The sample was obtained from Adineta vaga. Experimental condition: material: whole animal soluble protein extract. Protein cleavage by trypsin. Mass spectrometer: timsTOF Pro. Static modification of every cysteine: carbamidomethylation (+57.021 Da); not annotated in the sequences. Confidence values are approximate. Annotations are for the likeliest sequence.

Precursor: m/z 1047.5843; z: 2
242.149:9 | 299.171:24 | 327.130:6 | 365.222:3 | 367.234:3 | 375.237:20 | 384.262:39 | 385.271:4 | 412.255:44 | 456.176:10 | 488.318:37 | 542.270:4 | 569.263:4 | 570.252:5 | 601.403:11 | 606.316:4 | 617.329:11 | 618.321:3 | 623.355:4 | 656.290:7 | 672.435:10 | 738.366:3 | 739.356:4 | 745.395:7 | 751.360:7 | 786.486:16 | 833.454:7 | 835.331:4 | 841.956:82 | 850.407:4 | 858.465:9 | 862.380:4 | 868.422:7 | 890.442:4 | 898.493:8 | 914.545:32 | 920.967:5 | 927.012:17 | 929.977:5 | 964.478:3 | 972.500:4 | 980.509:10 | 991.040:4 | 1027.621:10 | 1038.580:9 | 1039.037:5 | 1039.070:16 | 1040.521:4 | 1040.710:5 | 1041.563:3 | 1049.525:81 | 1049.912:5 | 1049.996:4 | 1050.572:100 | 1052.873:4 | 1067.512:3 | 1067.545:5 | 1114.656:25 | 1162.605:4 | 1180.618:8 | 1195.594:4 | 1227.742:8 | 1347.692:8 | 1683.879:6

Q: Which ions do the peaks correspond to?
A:
ion	m/z
b2	242.149
b3	299.171
internal-PND	327.130
y3	375.237
a4	384.262
b4	412.255
internal-PNDE	456.176
y4	488.318
y5	601.403
b6-NH3	606.316
b6	623.355
internal-PNDELS	656.290
y6	672.435
b7	738.366
y7	786.486
y15-NH3^2	833.454
y15^2	841.956
b8-NH3	850.407
y16^2	898.493
y8	914.545
y17^2	927.012
b9	980.509
y18^2	991.040
y9	1027.621
precursor-H2O^2	1038.580
precursor-NH3^2	1039.070
b10-H2O	1049.525
b10	1067.545
y10	1114.656
b11-H2O	1162.605
b11	1180.618
y11	1227.742

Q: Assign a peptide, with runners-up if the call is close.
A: LQGLPNDELSIQNAIIVTR
Estimated confidence: 0.99
Alternatives: none

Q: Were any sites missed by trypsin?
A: No, none.

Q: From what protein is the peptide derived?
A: AAA+ ATPase domain-containing protein (EDS130_LOCUS21941, A0A814RSU4, Adineta ricciae), residues 3706 to 3724; the same sequence is also encoded elsewhere (other genes: 21).

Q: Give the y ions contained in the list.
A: y3, y4, y5, y6, y7, y8, y9, y10, y11, y15, y16, y17 and y18.

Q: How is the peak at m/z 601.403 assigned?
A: m/z 601.403 = y5; the last 5 residues (IIVTR), charge 1+.